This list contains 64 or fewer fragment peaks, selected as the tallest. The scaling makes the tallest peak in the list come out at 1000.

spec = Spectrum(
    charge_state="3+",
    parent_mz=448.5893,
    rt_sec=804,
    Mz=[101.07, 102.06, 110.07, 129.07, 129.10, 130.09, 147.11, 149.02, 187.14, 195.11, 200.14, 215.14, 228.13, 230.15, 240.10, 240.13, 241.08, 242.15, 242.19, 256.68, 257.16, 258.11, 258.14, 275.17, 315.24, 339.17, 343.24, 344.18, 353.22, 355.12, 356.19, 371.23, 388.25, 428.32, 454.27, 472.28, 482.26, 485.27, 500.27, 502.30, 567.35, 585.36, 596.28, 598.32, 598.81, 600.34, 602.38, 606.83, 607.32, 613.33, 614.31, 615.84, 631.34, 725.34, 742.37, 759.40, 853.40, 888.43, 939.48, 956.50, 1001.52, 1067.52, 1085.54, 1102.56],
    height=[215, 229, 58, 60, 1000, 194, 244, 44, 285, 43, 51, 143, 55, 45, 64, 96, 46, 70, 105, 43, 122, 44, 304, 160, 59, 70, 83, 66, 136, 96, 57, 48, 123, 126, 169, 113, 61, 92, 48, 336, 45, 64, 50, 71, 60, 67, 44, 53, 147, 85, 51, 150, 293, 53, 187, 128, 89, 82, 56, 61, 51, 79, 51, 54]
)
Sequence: IKTLEQENLQK
Probability correct: 99%
Error: +0.3 ppm; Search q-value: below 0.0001; Source protein: Tropomyosin (SMACR_07536, A0A8S9A0W7); Protein's organism: Sordaria macrospora; Order not fixed by the main ion series: none
Fragment matches: Imm-E at 102.06 | y1-H2O at 129.10 | y1-NH3 at 130.09 | y1 at 147.11 | TL-CO internal at 187.14 | NL-CO internal at 200.14 | TL internal at 215.14 | NL internal at 228.13 | KT internal at 230.15 | LQ internal at 242.15 | b2 at 242.19 | y2-H2O at 257.16 | y2-NH3 at 258.14 | y2 at 275.17 | a3 at 315.24 | b3 at 343.24 | TLE internal at 344.18 | NLQ internal at 356.19 | y3-NH3 at 371.23 | y3 at 388.25 | y4-NH3 at 485.27 | y4 at 502.30 | b5-H2O at 567.35 | b5 at 585.36 | y10-H2O++ at 606.83 | y10-NH3++ at 607.32 | y5-H2O at 613.33 | y5-NH3 at 614.31 | y10++ at 615.84 | y5 at 631.34 | y6-NH3 at 742.37 | y6 at 759.40 | y7 at 888.43 | b8-NH3 at 939.48 | b8 at 956.50 | y8 at 1001.52 | y9-NH3 at 1085.54 | y9 at 1102.56

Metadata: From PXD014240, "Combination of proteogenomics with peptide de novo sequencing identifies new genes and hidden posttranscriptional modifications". Organism: Sordaria macrospora. Experimental condition: strain: R19027 (wild type); genotype: wild type; genome: PRJNA391581; material: mycelium; time: 7 days; medium: BMM liquid medium; method: trypsin digestion, pH 8. The digest was prepared with trypsin.